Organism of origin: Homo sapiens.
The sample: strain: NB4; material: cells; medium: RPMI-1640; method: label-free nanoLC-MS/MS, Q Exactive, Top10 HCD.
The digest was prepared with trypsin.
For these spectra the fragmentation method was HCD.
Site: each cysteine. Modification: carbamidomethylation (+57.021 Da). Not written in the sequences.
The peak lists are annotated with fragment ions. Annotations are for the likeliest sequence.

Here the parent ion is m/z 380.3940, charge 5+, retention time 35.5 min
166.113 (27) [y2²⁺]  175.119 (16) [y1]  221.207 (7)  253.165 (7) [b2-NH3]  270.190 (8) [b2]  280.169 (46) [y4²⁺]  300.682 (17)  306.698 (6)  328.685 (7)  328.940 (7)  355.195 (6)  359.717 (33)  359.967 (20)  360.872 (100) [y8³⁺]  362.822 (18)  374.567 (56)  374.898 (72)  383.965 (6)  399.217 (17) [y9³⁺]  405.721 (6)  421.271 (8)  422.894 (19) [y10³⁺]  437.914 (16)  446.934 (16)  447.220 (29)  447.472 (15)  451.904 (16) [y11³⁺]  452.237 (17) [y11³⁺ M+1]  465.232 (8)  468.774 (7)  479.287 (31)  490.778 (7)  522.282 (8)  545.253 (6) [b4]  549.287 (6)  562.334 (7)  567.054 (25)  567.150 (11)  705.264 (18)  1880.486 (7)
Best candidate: LRCDSADLRHDIDRR
Certainty: 99%
Modified residues: only the fixed ones | Theoretical neutral mass: 1896.9337 Da | Backbone bonds with an ion: 8 of 14 | From protein: Bcl-2-associated transcription factor 1 (BCLAF1, Q9NYF8) | Location: 686-700 | Taxon: Homo sapiens | Neutral mass: 1896.934 Da